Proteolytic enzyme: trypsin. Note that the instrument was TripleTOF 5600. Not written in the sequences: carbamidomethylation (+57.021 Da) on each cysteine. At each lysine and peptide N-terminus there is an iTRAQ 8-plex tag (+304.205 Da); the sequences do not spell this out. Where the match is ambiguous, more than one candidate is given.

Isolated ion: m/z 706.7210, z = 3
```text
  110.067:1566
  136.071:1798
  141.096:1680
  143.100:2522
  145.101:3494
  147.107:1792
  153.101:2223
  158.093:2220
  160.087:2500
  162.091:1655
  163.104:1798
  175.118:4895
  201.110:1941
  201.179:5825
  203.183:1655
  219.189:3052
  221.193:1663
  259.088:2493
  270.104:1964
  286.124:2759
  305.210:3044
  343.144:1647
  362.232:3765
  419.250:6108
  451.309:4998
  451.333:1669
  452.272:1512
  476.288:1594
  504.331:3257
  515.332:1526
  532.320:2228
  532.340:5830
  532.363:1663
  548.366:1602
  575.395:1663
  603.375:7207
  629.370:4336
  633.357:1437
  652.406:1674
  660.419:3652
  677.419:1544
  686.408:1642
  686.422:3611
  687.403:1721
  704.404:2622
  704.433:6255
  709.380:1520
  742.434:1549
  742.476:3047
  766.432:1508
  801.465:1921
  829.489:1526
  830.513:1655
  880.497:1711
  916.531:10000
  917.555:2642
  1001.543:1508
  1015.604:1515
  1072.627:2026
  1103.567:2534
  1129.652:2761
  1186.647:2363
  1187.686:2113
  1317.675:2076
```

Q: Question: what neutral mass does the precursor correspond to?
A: Subtract 1.00728 from the m/z and multiply the result by 3: 2117.141 Da.

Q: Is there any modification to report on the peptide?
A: Nope.

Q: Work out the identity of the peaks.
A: 175.12: y1, 515.33: y4, 629.37: y5, 829.49: y7, 916.53: y8, 1015.60: y9, 1072.63: y10, 1129.65: y11, 1186.65: y12, 1317.68: y13, 362.23: b1, 419.25: b2, 532.34: b3, 603.38: b4, 704.43: b5, 801.47: b6, 1103.57: b10, 158.09: y1-NH3, 686.41: b5-H2O, 286.12: PMG internal, 343.14: PMGG internal, 305.21: whole tag

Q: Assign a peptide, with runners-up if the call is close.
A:
* GGLATPMGGGVSSLNVQLR (99%)

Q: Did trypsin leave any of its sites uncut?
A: No site was missed.

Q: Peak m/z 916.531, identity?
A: That's y8 at m/z 916.531, in other words the last 8 residues (SSLNVQLR), charge 1+.